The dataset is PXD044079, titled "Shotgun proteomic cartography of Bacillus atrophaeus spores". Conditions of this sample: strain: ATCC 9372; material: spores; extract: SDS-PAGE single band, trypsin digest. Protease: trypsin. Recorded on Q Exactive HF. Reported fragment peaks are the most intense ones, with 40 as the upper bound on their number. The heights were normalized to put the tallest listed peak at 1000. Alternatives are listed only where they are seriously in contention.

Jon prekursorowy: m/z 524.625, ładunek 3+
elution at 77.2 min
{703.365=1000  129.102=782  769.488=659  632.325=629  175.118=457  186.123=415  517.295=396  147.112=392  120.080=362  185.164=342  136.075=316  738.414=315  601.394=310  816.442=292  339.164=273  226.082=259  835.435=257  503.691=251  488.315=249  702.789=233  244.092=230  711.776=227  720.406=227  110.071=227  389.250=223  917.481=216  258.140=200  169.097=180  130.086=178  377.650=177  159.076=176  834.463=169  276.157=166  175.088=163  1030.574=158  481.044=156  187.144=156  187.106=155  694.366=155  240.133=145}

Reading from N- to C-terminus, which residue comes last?
K (lysine).

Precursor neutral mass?
Evaluating 3 × (m/z − 1.00728) gives 1570.853 Da.

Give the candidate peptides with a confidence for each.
{"ENIGKLTIADLQEK": "99%"}

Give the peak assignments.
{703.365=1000[y6+]  129.102=782[y1-H2O+]  769.488=659[unknown]  632.325=629[y5+]  175.118=457[unknown]  186.123=415[unknown]  517.295=396[y4+]  147.112=392[y1+]  120.080=362[unknown]  185.164=342[unknown]  136.075=316[unknown]  738.414=315[b7-H2O+]  601.394=310[unknown]  816.442=292[y7+]  339.164=273[b3-H2O+]  226.082=259[b2-H2O+]  835.435=257[unknown]  503.691=251[unknown]  488.315=249[unknown]  702.789=233[unknown]  244.092=230[b2+]  711.776=227[unknown]  720.406=227[unknown]  110.071=227[unknown]  389.250=223[unknown]  917.481=216[y8+]  258.140=200[y2-H2O+]  169.097=180[unknown]  130.086=178[y1-NH3+]  377.650=177[unknown]  159.076=176[unknown]  834.463=169[unknown]  276.157=166[y2+]  175.088=163[unknown]  1030.574=158[y9+]  481.044=156[unknown]  187.144=156[unknown]  187.106=155[unknown]  694.366=155[unknown]  240.133=145[unknown]}

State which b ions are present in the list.
b2.

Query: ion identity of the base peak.
m/z: 703.365 | Ion: y6+ | Description: the last 6 residues (ADLQEK), charge 1+

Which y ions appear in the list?
y1, y2, y4, y5, y6, y7, y8 and y9.